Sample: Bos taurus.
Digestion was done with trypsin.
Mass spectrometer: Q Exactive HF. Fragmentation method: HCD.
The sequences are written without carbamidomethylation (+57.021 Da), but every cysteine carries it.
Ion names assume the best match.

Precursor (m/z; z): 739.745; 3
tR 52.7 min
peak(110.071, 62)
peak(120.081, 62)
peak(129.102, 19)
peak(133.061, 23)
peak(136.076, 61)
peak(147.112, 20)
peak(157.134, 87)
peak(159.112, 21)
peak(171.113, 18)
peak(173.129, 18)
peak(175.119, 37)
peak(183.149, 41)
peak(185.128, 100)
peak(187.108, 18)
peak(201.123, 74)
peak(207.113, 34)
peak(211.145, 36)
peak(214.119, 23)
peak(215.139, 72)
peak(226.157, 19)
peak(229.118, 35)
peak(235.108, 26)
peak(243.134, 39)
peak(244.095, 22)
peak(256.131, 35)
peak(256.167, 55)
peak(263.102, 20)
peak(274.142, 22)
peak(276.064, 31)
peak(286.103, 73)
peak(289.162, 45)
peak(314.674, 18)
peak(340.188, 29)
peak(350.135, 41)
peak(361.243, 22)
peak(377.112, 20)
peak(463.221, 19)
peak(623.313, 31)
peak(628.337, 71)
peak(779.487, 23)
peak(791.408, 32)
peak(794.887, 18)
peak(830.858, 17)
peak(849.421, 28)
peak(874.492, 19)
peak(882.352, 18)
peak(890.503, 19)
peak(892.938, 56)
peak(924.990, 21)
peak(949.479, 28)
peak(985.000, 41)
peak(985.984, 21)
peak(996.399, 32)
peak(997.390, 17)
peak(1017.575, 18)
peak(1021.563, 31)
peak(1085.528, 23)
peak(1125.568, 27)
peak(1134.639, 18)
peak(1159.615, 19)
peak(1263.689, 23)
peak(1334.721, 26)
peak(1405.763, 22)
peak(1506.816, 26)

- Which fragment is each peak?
  147.112 (y1); 874.492 (y8); 1021.563 (y9); 1134.639 (y10); 1263.689 (y11); 1334.721 (y12); 1405.763 (y13); 1506.816 (y14); 924.990 (y18 2+); 185.128 (b2); 256.167 (b3); 129.102 (y1-H2O); 187.108 (y3-NH3 2+); 157.134 (a2); 120.081 (F immonium)

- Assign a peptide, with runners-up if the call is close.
  LAAIGGEVTAAELFNSGIIDKK (0.99)

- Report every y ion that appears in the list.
  y1, y8, y9, y10, y11, y12, y13, y14 and y18.